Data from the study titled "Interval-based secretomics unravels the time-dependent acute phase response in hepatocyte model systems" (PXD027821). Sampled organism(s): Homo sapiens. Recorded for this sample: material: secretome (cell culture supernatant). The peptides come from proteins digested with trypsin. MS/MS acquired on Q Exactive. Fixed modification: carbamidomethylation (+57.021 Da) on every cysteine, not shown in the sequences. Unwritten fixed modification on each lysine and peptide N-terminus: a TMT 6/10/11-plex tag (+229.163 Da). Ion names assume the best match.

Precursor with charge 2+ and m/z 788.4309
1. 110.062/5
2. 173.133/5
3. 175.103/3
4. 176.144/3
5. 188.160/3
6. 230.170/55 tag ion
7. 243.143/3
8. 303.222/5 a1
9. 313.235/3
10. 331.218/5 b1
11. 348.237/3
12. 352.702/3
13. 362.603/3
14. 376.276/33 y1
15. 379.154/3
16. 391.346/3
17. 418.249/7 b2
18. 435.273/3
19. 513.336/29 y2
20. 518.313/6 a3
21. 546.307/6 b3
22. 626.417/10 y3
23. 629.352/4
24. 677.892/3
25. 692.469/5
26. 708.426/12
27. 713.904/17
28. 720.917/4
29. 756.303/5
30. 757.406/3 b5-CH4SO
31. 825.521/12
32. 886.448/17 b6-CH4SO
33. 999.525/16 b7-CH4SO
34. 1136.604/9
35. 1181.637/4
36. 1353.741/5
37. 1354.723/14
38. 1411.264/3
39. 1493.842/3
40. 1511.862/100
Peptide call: TSQM[Oxidation]QELHK
Probability correct: 99%
Close rivals: none found
Mods: oxidation on M4; Formula: C61[13C]8H116N16[15N]2O21S; Calculated mass: 1574.8492 Da; Cleavages seen: 6 of 8; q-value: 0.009; Species: Homo sapiens; Measured neutral mass: 1574.847 Da; Residues whose order the peaks leave open: M4-E6